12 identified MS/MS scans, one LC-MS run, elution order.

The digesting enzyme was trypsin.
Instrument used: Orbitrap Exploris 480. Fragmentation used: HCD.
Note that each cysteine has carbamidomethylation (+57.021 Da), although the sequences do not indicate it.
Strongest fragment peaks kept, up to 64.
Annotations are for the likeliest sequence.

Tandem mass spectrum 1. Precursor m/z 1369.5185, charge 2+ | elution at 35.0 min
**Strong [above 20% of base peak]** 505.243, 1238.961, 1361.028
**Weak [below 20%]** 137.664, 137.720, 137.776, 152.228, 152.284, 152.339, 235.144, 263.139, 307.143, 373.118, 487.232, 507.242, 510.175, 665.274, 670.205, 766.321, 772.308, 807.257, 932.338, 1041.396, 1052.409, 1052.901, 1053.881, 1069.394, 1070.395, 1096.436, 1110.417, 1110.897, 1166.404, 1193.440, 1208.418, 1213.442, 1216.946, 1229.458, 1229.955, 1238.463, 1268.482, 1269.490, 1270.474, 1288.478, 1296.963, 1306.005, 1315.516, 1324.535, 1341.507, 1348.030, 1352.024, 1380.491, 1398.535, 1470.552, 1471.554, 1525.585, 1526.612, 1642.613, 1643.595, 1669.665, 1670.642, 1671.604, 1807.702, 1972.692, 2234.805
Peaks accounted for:
a2 235.144
b2 263.139
y2 307.143
int(PCD) 373.118
y4-H2O 487.232
y4 505.243
int(PCDH) 510.175
y5 665.274
int(PCDHC) 670.205
y6 766.321
b6 772.308
b7 932.338
a8 1041.396
y20^2 1052.409
b8 1069.394
b8 M+1 1070.395
y10 1096.436
y11-H2O 1193.440
b10 1213.442
y23-H2O^2 1229.458
y23^2 1238.463
y12 1268.482
y12 M+1 1269.490
b11 1270.474
b12 1341.507
y13-NH3 1380.491
b13 1470.552
b13 M+1 1471.554
y15 1525.585
b15 1642.613
Peptide: YVPCDHCHGSGAEGDGGSETCPTCK, 0.99

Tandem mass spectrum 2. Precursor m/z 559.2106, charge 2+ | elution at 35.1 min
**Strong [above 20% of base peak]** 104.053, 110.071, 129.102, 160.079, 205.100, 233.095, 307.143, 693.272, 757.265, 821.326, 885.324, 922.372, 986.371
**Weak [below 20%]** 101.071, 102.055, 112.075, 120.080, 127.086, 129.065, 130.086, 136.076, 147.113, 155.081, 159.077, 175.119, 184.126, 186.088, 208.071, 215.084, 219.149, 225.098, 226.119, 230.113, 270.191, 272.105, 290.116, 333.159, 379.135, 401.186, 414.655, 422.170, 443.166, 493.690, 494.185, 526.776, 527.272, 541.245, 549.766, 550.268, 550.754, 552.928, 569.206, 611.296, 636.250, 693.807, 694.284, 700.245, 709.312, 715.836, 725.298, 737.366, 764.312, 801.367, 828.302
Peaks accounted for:
int(GA-CO) 101.071
immonium M 104.053
int(GA) 129.065
y1-H2O 129.102
y1-NH3 130.086
y1 147.113
int(TG) 159.077
int(GAG) 186.088
a2 205.100
b2-H2O 215.084
int(TGA) 230.113
b2 233.095
b3-H2O 272.105
b3 290.116
y2 307.143
y6^2 379.135
y7^2 414.655
y3 422.170
y8^2 443.166
y9^2 493.690
y4 569.206
y5-CH4SO 636.250
y6-CH4SO 693.272
y5 700.245
y6 757.265
y8-CH4SO 821.326
y7 828.302
y8 885.324
y9-CH4SO 922.372
y9 986.371
Peptide: MTGAGMM[Oxidation]DCK, 0.95; MTGAGM[Oxidation]MDCK, 0.05
The doubt is over which residue is modified.

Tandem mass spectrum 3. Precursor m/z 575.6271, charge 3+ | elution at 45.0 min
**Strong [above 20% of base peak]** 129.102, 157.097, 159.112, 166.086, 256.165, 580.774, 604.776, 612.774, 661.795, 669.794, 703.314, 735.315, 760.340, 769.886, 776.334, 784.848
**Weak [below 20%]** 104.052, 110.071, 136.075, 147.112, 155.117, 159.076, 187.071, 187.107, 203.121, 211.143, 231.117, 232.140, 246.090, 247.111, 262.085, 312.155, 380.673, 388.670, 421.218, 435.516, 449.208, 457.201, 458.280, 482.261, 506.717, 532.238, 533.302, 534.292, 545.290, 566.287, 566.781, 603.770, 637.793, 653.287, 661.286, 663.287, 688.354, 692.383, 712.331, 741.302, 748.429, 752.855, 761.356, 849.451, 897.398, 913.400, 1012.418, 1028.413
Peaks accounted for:
immonium H 110.071
y1-H2O 129.102
immonium Y 136.075
y1 147.112
a2 159.112
b2 187.107
y9^2 545.290
b11-NH3^2 603.770
y12^2 688.354
y13^2 769.886
Peptide: SVYSAQHLAEHLNQK, 0.90
Likely interfering peptide: GVVM[Oxidation]NPVDHPMGGGEGR, 3+, precursor 575.60. Ions: b2 157.097, y2 232.140, b3 256.165, y7 663.287, y8 760.340, y9 897.398, y10 1012.418

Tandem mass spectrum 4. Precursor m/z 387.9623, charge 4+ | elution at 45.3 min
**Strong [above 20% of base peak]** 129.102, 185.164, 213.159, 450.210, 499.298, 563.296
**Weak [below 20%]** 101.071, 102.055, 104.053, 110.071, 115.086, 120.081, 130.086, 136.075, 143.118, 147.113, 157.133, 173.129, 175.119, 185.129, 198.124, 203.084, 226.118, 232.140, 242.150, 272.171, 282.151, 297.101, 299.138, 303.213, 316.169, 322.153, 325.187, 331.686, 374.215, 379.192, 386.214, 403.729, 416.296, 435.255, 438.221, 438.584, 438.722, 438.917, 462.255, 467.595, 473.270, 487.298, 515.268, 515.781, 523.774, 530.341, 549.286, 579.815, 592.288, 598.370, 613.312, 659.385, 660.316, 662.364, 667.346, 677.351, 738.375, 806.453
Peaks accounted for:
immonium Q 101.071
immonium E 102.055
immonium M 104.053
immonium F 120.081
y1 175.119
y2 303.213
y6^2 403.729
y3 416.296
y10^3 435.255
y11^3 473.270
y4 530.341
y9-NH3^2 579.815
y5 659.385
y6 806.453
Peptide: MNKQQLFENIKR, 0.90

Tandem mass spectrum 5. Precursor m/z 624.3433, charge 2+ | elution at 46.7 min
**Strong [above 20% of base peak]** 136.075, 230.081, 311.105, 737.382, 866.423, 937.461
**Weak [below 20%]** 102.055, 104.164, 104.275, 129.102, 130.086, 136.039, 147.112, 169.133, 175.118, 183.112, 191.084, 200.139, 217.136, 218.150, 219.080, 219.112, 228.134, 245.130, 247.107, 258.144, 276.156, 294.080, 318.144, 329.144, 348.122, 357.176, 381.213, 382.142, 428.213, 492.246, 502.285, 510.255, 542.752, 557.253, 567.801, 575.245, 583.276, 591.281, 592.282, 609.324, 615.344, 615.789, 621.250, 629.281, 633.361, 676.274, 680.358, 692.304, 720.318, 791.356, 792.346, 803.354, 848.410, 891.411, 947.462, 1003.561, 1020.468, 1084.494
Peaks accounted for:
immonium E 102.055
y1-H2O 129.102
y1-NH3 130.086
y1 147.112
a2 217.136
b2 245.130
y2-H2O 258.144
y2 276.156
y9^2 502.285
y10^2 567.801
precursor-H2O^2 615.344
y5 633.361
y9 1003.561
Peptide: LMGGQKPFIEK, 0.90
Likely interfering peptide: YM[Oxidation]AEGAVEYAK, 2+, precursor 624.28. Ions: y2 218.150, b2 311.105, y3 381.213, b3 382.142, y4 510.255, y5 609.324, y6 680.358, y7 737.382, y8 866.423, y9 937.461, y10 1084.494

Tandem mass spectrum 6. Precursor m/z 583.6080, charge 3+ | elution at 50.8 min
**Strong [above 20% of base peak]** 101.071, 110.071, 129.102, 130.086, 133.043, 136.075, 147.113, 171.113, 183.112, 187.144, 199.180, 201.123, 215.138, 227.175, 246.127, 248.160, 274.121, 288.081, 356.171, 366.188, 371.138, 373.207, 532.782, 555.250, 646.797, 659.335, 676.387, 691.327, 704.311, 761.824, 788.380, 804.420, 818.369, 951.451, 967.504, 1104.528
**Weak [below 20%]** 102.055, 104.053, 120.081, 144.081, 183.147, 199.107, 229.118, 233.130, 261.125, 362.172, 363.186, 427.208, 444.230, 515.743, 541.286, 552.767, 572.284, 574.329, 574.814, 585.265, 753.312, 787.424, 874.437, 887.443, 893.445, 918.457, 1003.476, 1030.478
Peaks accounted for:
immonium E 102.055
immonium M 104.053
y1-H2O 129.102
y1-NH3 130.086
y1 147.113
a2 199.180
b2 227.175
int(DDG) 288.081
y9^2 552.767
y11^2 646.797
y12^2 704.311
y13-NH3^2 753.312
y13^2 761.824
y14^2 818.369
y7 874.437
y8 1003.476
y9 1104.528
Peptide: LLDDGMTENDDRNLK, 0.99

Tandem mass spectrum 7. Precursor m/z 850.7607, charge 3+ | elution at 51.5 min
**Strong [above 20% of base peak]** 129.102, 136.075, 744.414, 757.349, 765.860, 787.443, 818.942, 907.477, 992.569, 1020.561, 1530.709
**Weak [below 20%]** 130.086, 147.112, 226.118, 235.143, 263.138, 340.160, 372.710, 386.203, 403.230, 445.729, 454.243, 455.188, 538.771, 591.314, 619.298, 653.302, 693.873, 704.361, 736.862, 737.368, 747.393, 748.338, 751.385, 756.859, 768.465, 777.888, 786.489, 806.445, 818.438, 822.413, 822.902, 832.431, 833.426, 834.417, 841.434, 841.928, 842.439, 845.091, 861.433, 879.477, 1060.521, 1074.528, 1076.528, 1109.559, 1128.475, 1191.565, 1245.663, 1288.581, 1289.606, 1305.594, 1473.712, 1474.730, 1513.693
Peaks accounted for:
y1-H2O 129.102
y1-NH3 130.086
immonium Y 136.075
y1 147.112
int(PQ) 226.118
int(PQN) 340.160
b7^2 372.710
y3-NH3 386.203
y3 403.230
b8-NH3^2 445.729
b8^2 454.243
int(PQND) 455.188
y9^2 538.771
y5 619.298
y11^2 653.302
b7 744.414
y6 747.393
y13-H2O^2 756.859
y13-NH3^2 757.349
y13^2 765.860
y14^2 822.413
precursor-NH3^3 845.091
y7 861.433
a8 879.477
b8 907.477
a9 992.569
b9 1020.561
b19^2 1074.528
y9 1076.528
y10 1191.565
b11 1245.663
y11-NH3 1288.581
y11 1305.594
b13 1474.730
y13-NH3 1513.693
y13 1530.709
Peptide: FRLANAAYIPQNDNTNKTDQQK, 0.99

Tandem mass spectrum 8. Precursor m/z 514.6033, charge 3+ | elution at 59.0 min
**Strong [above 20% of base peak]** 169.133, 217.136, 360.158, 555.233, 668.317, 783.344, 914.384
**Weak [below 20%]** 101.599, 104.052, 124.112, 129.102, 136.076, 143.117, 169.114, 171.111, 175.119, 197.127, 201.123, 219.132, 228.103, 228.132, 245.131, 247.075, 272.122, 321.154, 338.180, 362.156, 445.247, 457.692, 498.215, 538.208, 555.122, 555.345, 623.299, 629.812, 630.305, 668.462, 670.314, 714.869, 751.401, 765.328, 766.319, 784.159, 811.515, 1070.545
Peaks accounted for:
immonium M 104.052
y1-H2O 129.102
immonium Y 136.076
a2 143.117
b2 171.111
y5 623.299
y11^2 629.812
y13^2 714.869
y6 751.401
y9 1070.545
Peptide: IGIGMGYVKPEYSK, 0.90
Likely interfering peptide: LMDIGCYR, 2+, precursor 514.24. Ions: y1 175.119, b2 245.131, y2 338.180, b3 360.158, y3 498.215, y4 555.233, y5 668.317, y6 783.344, y7 914.384

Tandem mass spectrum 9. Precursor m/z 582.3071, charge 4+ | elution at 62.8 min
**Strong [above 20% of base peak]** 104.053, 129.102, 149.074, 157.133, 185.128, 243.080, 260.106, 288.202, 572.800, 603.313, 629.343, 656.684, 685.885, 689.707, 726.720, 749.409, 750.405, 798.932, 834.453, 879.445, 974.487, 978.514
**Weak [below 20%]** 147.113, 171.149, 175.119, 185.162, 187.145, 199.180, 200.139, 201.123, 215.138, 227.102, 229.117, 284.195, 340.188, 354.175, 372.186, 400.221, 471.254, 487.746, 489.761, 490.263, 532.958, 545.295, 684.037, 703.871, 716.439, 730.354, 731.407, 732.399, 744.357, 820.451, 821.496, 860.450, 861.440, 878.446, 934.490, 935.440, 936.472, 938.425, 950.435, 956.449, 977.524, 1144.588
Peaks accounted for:
immonium M 104.053
y1 175.119
int(KA) 200.139
int(PE) 227.102
b2-NH3 243.080
b2 260.106
int(ILG) 284.195
y2 288.202
int(PEI) 340.188
int(NEK-H2O) 354.175
int(NEK) 372.186
y3-NH3 400.221
y8^2 487.746
y14^3 532.958
y10^2 572.800
y5 603.313
y11^2 629.343
y18^3 656.684
y12^2 685.885
y19^3 689.707
b7 730.354
y6 731.407
y20^3 732.399
y13^2 750.405
y14^2 798.932
y15^2 834.453
y7 860.450
b9 956.449
y8 974.487
y10 1144.588
Peptide: MQVGDKAPEILGINEKGEEIR, 0.99

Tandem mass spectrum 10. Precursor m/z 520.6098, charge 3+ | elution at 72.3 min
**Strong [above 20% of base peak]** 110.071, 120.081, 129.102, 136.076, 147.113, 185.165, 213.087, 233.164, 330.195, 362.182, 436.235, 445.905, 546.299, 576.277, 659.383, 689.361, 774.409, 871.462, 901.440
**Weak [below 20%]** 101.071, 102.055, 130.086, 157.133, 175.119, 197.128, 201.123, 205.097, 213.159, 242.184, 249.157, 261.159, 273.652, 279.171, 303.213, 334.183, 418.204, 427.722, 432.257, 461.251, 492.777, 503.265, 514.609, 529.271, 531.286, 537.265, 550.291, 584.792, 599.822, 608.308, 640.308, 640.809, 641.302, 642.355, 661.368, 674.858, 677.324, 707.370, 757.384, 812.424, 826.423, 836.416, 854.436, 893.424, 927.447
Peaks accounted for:
immonium Q 101.071
immonium E 102.055
immonium H 110.071
y1-H2O 129.102
y1-NH3 130.086
y1 147.113
a2 197.128
int(PD) 213.087
y4^2 273.652
y2 303.213
y5^2 330.195
a3 334.183
b3 362.182
y7-NH3^2 427.722
y3 432.257
y7^2 436.235
y11^3 445.905
b4 461.251
y8^2 492.777
precursor-H2O^3 514.609
y4-NH3 529.271
y4 546.299
y9^2 550.291
b5 576.277
y10^2 599.822
y5-NH3 642.355
y5 659.383
a6 661.368
b6 689.361
y6-NH3 757.384
y6 774.409
y7-NH3 854.436
y7 871.462
b8 901.440
Peptide: [Gln->pyro-Glu]-QIHVDLPDLNERK, 0.99

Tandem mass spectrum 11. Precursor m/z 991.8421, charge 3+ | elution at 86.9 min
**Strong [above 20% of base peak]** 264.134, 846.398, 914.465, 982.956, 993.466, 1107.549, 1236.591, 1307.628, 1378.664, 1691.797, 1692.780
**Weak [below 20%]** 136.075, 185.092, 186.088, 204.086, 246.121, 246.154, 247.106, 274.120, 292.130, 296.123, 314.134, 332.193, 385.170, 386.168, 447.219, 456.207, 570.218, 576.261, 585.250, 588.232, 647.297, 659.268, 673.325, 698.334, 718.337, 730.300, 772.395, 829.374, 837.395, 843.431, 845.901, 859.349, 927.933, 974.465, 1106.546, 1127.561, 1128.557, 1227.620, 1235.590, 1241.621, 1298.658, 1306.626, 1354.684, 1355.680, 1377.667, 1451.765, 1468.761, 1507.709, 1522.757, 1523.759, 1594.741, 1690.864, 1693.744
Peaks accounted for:
immonium Y 136.075
y2 246.154
y6 673.325
y7 772.395
y8 843.431
y9 914.465
y12 1241.621
b25-NH3^2 1298.658
y13 1354.684
b26-H2O^2 1355.680
y14 1451.765
b14 1522.757
b14 M+1 1523.759
Peptide: LLDGIRVDSYGSM[Oxidation]VPINNVAAVNTPDAR, 0.90
Likely interfering peptide: QYPSEAAELFQAAEDNAK, 2+, precursor 991.46. Ions: b2 292.130, y3 332.193, y4 447.219, y5 576.261, y6 647.297, y7 718.337, y8 846.398, y9 993.466, y10 1106.546, y11 1235.590, y12 1306.626, y13 1377.667

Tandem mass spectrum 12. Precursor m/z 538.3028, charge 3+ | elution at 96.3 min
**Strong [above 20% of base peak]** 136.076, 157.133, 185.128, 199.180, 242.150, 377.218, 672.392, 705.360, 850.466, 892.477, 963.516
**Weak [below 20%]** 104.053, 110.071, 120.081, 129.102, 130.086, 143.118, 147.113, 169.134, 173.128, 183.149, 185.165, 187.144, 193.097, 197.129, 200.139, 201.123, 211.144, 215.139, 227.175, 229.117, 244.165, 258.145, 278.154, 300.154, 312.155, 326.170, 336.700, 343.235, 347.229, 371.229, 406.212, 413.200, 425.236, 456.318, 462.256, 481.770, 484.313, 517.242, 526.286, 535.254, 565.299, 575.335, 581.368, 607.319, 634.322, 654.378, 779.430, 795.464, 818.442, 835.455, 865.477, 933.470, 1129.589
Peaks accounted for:
immonium M 104.053
y1-H2O 129.102
y1-NH3 130.086
y1 147.113
a2 187.144
b2-H2O 197.129
b2 215.139
a3 244.165
int(TGV) 258.145
y2 278.154
int(DLA) 300.154
int(PVD) 312.155
a4 343.235
b4 371.229
y3 406.212
int(IPVD) 425.236
a5 456.318
b5 484.313
y4-H2O 517.242
y4 535.254
y10^2 565.299
b6 581.368
y5 634.322
y6 705.360
b8 795.464
y7 818.442
y8 933.470
y10 1129.589
Peptide: ITGVIPVDLAVEQMK, 0.99